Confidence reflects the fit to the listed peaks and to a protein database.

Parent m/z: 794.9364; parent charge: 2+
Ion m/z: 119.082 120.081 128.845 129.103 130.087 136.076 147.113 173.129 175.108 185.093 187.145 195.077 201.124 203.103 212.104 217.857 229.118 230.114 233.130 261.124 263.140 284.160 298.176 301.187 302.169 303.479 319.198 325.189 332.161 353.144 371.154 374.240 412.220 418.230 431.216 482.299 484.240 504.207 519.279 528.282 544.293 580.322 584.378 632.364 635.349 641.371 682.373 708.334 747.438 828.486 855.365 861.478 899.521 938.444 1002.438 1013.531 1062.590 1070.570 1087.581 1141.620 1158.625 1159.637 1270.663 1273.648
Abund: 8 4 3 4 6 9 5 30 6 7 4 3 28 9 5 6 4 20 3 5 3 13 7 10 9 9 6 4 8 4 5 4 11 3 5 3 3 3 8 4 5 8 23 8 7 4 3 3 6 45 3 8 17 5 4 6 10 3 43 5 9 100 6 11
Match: SLTQPYAPVLTAAEK (very high)
Chemical formula: C72H117N17O23; Mass error: +4.7 ppm; Share of listed intensity explained: 61%; Bond coverage: 10 of 14; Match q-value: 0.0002; Protein: Gem-associated protein 5 (rig, Q86BY9); Protein positions: 890-904; Organism: Drosophila melanogaster; Precursor neutral mass: 1587.858 Da; Residues whose order the peaks leave open: S1-L2, P8-V9, A12-E14
Fragment annotation: 129.10 (y1-H2O) | 130.09 (y1-NH3) | 136.08 (immonium Y) | 147.11 (y1) | 173.13 (a2) | 201.12 (b2) | 212.10 (internal TQ-H2O) | 230.11 (internal TQ) | 233.13 (internal PY-CO) | 261.12 (internal PY) | 284.16 (b3-H2O) | 302.17 (b3) | 332.16 (internal PYA) | 412.22 (b4-H2O) | 418.23 (y4) | 482.30 (internal PVLTA) | 519.28 (y5) | 528.28 (internal PYAPV) | 580.32 (y11^2+) | 632.36 (y6) | 635.35 (y12-H2O^2+) | 641.37 (internal PYAPVL) | 828.49 (y8) | 899.52 (y9) | 1062.59 (y10) | 1141.62 (y11-H2O) | 1159.64 (y11) | 1270.66 (y12-NH3)

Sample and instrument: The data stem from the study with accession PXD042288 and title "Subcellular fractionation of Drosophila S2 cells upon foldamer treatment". Taxonomy: Drosophila melanogaster. Experimental condition: material: cultured cells; medium: Schneider's Drosophila medium; time: 48 h. Digestion was done with trypsin. The instrument was Q Exactive HF, and the fragmentation method was HCD.